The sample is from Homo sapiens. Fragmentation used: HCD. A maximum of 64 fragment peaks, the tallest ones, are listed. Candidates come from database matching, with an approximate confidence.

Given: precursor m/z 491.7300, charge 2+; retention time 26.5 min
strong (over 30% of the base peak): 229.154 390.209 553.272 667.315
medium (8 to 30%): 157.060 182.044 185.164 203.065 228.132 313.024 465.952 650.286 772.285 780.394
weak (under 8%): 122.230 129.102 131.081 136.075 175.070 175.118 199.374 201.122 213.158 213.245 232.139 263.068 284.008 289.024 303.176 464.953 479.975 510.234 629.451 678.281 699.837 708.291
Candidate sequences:
1. SDINYSAGR 90%
Monoisotopic mass: 981.4516 Da; Precursor error: -6.2 ppm; Backbone bonds with an ion: 7 of 8; Protein: Prostaglandin reductase 3 (PTGR3, Q8N4Q0); Neutral mass: 981.445 Da
Matched peaks:
175.118 y(1)
232.139 y(2)
303.176 y(3)
390.209 y(4)
553.272 y(5)
667.315 y(6)
780.394 y(7)
203.065 b(2)
650.286 y(6)-NH3
175.070 a(2)
228.132 internal IN
136.075 immonium Y